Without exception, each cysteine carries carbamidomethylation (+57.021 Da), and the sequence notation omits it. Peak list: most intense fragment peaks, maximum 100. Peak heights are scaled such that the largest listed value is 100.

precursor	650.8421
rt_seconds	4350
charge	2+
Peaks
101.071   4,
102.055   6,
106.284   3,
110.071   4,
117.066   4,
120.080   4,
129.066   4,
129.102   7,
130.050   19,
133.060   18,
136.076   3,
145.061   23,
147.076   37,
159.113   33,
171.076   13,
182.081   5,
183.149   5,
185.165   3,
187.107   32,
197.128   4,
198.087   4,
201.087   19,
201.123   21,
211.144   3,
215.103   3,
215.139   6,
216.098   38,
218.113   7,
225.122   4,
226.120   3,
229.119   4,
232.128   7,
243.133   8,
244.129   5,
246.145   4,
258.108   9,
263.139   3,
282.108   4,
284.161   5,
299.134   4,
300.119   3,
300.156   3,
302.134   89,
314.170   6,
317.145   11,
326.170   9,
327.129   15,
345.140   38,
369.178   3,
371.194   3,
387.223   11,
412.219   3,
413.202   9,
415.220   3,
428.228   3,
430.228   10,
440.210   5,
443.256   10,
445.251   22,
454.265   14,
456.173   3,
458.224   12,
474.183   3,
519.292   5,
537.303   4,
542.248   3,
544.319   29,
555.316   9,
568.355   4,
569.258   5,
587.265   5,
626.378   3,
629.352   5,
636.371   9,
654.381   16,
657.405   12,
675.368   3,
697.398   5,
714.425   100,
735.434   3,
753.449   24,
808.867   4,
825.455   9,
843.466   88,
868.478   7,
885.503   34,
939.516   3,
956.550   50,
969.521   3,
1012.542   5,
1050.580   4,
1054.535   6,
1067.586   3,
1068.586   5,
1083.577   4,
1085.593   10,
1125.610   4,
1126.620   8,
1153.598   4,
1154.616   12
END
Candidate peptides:
#1 SGAELEGLVRAAQ | 90%
Modified residues: none; Elemental formula: C54H93N17O20; Monoisotopic mass: 1299.6783 Da; Precursor error: -6.6 ppm; Matched intensity: 56%; Cleavages seen: 11 of 12; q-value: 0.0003; From protein: Vesicle-fusing ATPase (NSF, P46459); Protein positions: 437-449; Observed mass: 1299.670 Da; Cleavage: one end was not made by the enzyme
Fragment ions: 147.076 y1 +Q, 218.113 y2 +A, 445.251 y4 +RA, 544.319 y5 +V, 657.405 y6 +L, 714.425 y7 +G, 843.466 y8 +E, 956.550 y9 +L, 1085.593 y10 +E, 145.061 b2 +SG, 216.098 b3 +A, 345.140 b4 +E, 458.224 b5 +L, 587.265 b6 +E, 1012.542 b10, 1083.577 b11 +A, 1154.616 b12 +A, 129.066 y1-H2O, 130.050 y1-NH3, 201.087 y2-NH3, 428.228 y4-NH3, 697.398 y7-NH3, 825.455 y8-H2O, 939.516 y9-NH3, 1067.586 y10-H2O, 198.087 b3-H2O, 327.129 b4-H2O, 440.210 b5-H2O, 569.258 b6-H2O, 117.066 a2, 317.145 a4, 430.228 a5, 1126.620 a12, 215.139 EL-CO internal, 225.122 EL-H2O internal, 243.133 EL internal, 258.108 GAE internal, 300.156 LEG internal, 314.170 AEL internal, 371.194 GAEL internal, 101.071 imm. Q, 102.055 imm. E

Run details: Sample species: Homo sapiens. The sample: material: prefrontal cortex, sarkosyl-insoluble filament extract; clinical group: FTLD-TDP type C; extract: sarkosyl-insoluble, chymotrypsin digest; fraction: 2. The digestion used chymotrypsin. Instrument and fragmentation method: Q Exactive Plus, HCD.